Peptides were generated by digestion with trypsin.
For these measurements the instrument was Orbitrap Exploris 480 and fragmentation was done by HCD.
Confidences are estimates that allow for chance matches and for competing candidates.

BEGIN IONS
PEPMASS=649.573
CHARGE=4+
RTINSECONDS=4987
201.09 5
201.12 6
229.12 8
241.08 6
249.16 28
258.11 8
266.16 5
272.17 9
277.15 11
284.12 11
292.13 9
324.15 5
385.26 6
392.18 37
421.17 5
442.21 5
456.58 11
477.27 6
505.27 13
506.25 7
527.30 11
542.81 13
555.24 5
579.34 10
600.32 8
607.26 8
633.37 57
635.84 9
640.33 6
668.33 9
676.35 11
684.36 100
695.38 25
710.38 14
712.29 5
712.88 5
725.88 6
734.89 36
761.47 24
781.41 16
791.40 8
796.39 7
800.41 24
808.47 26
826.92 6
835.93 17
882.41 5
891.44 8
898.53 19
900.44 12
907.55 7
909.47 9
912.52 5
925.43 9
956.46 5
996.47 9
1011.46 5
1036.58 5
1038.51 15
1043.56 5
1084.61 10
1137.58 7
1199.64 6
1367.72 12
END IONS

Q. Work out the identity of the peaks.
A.
m/z 633.37: y5
m/z 761.47: y6 +K
m/z 898.53: y7 +H
m/z 1084.61: y8 +W
m/z 542.81: y8²⁺
m/z 1199.64: y9 +D
m/z 600.32: y9²⁺
m/z 635.84: y10²⁺ +A
m/z 1367.72: y11 +P
m/z 684.36: y11²⁺
m/z 456.58: y11³⁺
m/z 734.89: y12²⁺ +T
m/z 800.41: y13²⁺ +M
m/z 835.93: y14²⁺ +A
m/z 900.44: y15²⁺ +E
m/z 277.15: b2 +LY
m/z 392.18: b3 +D
m/z 505.27: b4 +L
m/z 668.33: b5 +Y
m/z 796.39: b6 +Q
m/z 925.43: b7 +E
m/z 996.47: b8 +A
m/z 725.88: y12-H2O²⁺
m/z 791.40: y13-H2O²⁺
m/z 826.92: y14-H2O²⁺
m/z 891.44: y15-H2O²⁺
m/z 249.16: a2
m/z 477.27: a4
m/z 640.33: a5
m/z 201.09: int(EA)
m/z 201.12: int(DL-CO)
m/z 229.12: int(DL)
m/z 258.11: int(QE)
m/z 266.16: int(HK)
m/z 284.12: int(PAD)
m/z 292.13: int(YQ)
m/z 324.15: int(WH)
m/z 421.17: int(YQE)
m/z 555.24: int(YDLY)
m/z 607.26: int(PADWH)

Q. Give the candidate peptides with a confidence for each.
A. LYDLYQEAMTPADWHKPIFTR
How sure: high, 99%
Could also be: none
Likely also present: RAEAVPAIVEQAMGHLPR/3 at m/z 649.02, with y2 272.17, y3 385.26, b5 527.30, y5 579.34, b7 695.38, y6 710.38, y7 781.41, b8 808.47, y8 909.47, b10 1036.58, y9 1038.51, y10 1137.58